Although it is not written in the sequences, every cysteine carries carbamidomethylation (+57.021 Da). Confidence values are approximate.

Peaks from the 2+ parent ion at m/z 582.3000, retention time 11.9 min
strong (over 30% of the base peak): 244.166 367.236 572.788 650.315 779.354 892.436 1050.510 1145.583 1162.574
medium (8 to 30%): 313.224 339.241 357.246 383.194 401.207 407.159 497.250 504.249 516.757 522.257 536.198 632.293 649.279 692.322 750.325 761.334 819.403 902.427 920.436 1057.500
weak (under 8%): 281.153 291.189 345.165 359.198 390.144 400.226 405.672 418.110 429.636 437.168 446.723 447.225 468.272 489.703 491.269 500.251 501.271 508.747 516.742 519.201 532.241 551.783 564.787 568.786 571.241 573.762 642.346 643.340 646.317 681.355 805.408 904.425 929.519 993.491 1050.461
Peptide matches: {"IGTIEQYDPK": "near certain"}
Molecular formula: C52H82N12O18 | Calculated monoisotopic mass: 1162.5870 Da | Precursor error: -1.3 ppm | Share of listed intensity explained: 46% | Cleavages seen: 8 of 9 | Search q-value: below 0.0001 | Taxon: Saccharomyces cerevisiae | Order not fixed by the main ion series: P9-K10
Annotated peaks:
m/z 244.166: y2
m/z 359.198: y3
m/z 367.236: b4-H2O
m/z 407.159: int. QYD
m/z 446.723: y7++
m/z 447.225: y7++ isotope
m/z 497.250: y8++
m/z 504.249: y4-H2O
m/z 516.757: y9-H2O++
m/z 522.257: y4
m/z 536.198: int. EQYD
m/z 642.346: b6
m/z 650.315: y5
m/z 779.354: y6
m/z 805.408: b7
m/z 892.436: y7
m/z 902.427: b8-H2O
m/z 920.436: b8
m/z 993.491: y8
m/z 1050.510: y9

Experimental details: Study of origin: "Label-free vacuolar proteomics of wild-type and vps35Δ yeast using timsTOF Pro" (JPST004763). Sampled organism(s): Saccharomyces cerevisiae. Experimental condition: strain: BY4741; material: isolated vacuoles; genotype: vps35 deletion; time: stationary phase. The peptides result from digestion with trypsin. The mass spectrometer was timsTOF Pro.